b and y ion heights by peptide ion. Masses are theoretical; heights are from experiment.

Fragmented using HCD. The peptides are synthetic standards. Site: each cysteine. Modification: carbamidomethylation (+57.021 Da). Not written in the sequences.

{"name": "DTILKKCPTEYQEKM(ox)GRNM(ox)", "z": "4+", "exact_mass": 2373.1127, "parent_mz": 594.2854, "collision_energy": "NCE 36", "mz": [166.053,217.082,247.113,280.096,320.631,330.166,384.678,430.239,436.197,443.250,449.199,493.219,505.890,513.229,559.234,593.810,601.932,640.254,644.631,659.282,675.342,682.325,699.015,709.806,720.020,739.371,758.332,768.349,803.893,838.347,859.471,897.392,902.395,966.442,1025.450,1188.514], "height": [38,100,5,6,5,30,16,14,5,9,5,50,15,6,6,44,16,36,33,12,5,45,29,14,22,5,48,9,3,21,5,7,19,6,3,2], "ion": ["y1","b2","y4^2","y2","y5^2","b3","y6^2","b7^2","y3","b4","y7^2","y4","y12^3","y8^2","y13^3","b10^2","y14^3","y5","y15^3","y10^2","b11^2","y16^3","b17^3","y11^2","y17^3","b12^2","y12^2","y6","b13^2","y13^2","b7","y7","y14^2","y15^2","y8","y9"]}

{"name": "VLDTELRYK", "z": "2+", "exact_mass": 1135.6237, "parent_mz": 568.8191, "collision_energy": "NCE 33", "mz": [147.113,213.160,310.176,328.187,405.229,429.234,462.743,466.277,519.285,579.361,708.404,809.452,827.462,924.479,1037.563], "height": [3,20,4,7,9,1,11,5,23,22,13,37,2,100,21], "ion": ["y1","b2","y2","b3","y6^2","b4","y7^2","y3","y8^2","y4","y5","y6","b7","y7","y8"]}

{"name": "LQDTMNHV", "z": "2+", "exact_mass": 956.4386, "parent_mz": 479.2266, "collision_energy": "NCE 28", "mz": [118.086,242.150,255.145,357.177,369.188,422.685,500.229,601.276,716.303,844.362], "height": [17,42,33,13,10,8,11,23,100,19], "ion": ["y1","b2","y2","b3","y3","y7^2","y4","y5","y6","y7"]}

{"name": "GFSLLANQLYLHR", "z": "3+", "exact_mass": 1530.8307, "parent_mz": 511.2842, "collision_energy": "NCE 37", "mz": [175.119,205.097,213.135,292.129,294.666,312.178,405.213,415.238,425.262,472.259,507.778,564.320,588.325,589.334,664.378,701.409,829.468,943.511,944.520,1014.548,1127.632], "height": [45,32,1,19,2,36,2,2,49,7,10,10,100,29,1,59,28,40,22,47,14], "ion": ["y1","b2","y3^2","b3","y4^2","y2","b4","y6^2","y3","y7^2","y8^2","y9^2","y4","b6","y11^2","y5","y6","y7","b9","y8","y9"]}